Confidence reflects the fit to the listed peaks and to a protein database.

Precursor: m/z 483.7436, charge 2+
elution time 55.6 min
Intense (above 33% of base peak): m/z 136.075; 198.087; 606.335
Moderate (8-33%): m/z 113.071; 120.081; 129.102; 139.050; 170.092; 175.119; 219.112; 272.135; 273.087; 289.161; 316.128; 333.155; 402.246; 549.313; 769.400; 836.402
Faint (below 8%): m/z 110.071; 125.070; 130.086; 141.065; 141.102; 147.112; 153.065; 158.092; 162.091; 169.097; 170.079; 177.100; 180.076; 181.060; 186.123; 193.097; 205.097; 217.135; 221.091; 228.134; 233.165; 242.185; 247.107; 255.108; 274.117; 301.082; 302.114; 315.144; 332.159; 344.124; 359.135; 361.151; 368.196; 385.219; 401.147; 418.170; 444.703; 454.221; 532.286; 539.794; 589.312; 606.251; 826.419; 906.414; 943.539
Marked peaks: y1 = 175.119 | y2 = 289.161 | y3 = 402.246 | y4 = 549.313 | y5 = 606.335 | y6 = 769.400 | y7 = 826.419 | b1 = 141.065 | b2 = 198.087 | b3 = 361.151 | b4 = 418.170 | y1-17 = 158.092 | y2-17 = 272.135 | y3-17 = 385.219 | y4-17 = 532.286 | y5-17 = 589.312 | b2-18 = 180.076 | b2-17 = 181.060 | b3-17 = 344.124 | b4-17 = 401.147 | a1 = 113.071 | a2 = 170.092 | a3 = 333.155 | internal-GF-28 = 177.100 | internal-GY-28 = 193.097 | internal-GF = 205.097 | internal-GY = 221.091 | internal-IN = 228.134 | imm F = 120.081 | imm Y = 136.075
What it could be:
* [+26.0157]-NGYGFINR: very likely, 85%
Calculated mass: 965.4719 Da
Cleavages seen: 7 of 7
Precursor neutral mass: 965.473 Da
Order not shown by the fragments: none

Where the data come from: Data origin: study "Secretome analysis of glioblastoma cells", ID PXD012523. Sample: Homo sapiens. The sample: strain: LN308 glioblastoma cell line; material: conditioned medium (secretome); medium: serum-free DMEM; extract: ethanol-precipitated proteins, tryptic digest. Enzymatic digestion was performed using trypsin. Acquisition: HCD on Q Exactive.